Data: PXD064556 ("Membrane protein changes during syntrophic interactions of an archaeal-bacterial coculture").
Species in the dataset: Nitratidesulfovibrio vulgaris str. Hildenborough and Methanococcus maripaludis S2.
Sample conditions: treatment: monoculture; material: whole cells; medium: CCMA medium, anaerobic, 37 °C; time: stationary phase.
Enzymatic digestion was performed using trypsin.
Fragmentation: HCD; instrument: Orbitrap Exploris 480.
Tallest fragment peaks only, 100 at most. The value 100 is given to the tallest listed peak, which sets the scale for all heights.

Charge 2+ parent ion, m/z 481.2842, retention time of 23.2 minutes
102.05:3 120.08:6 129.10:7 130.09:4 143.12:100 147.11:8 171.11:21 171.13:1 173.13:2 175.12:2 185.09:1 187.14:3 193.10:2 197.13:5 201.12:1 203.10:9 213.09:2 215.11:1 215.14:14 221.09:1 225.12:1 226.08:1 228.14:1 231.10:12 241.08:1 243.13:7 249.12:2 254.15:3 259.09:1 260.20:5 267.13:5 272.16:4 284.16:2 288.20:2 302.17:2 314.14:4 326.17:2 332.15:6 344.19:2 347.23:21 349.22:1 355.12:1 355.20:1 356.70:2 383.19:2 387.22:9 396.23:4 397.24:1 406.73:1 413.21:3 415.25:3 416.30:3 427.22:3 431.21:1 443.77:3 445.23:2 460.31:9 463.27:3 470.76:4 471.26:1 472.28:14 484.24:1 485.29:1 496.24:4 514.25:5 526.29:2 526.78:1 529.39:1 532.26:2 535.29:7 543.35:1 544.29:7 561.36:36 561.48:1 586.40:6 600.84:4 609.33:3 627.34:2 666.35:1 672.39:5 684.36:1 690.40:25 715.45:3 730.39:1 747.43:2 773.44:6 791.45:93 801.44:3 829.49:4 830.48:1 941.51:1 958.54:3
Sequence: GITETISLK (very high, 99%)
Mods: none
Formula: C42H76N10O15
Bond coverage: 7 of 8
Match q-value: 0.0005
Source protein: Cell division protein FtsZ (ftsz2, Q6LX52)
Residues: 210-218
Taxon: Methanococcus maripaludis
Measured neutral mass: 960.554 Da
Interpreted peaks: 143.12 (a2), 791.45 (y7), 561.36 (y5), 690.40 (y6), 171.11 (b2), 347.23 (y3), 472.28 (precursor-H2O++), 215.14 (internal-IT), 231.10 (internal-TE), 203.10 (internal-TE-CO), 387.22 (y7-H2O++), 460.31 (y4), 147.11 (y1), 129.10 (y1-H2O), 773.44 (y7-H2O), 332.15 (internal-TET), 672.39 (y6-H2O), 197.13 (internal-IT-H2O), 260.20 (y2), 396.23 (y7++), 314.14 (internal-TET-H2O), 272.16 (b3), 130.09 (y1-NH3), 187.14 (internal-IT-CO), 102.05 (immonium E), 443.77 (y8-H2O++), 254.15 (b3-H2O), 302.17 (internal-TIS), 213.09 (internal-TE-H2O), 284.16 (internal-TIS-H2O), 173.13 (internal-IS-CO), 383.19 (b4-H2O), 445.23 (internal-ITET), 684.36 (b7-H2O), 201.12 (internal-IS), 431.21 (internal-ETIS), 484.24 (b5-H2O), 543.35 (y5-H2O)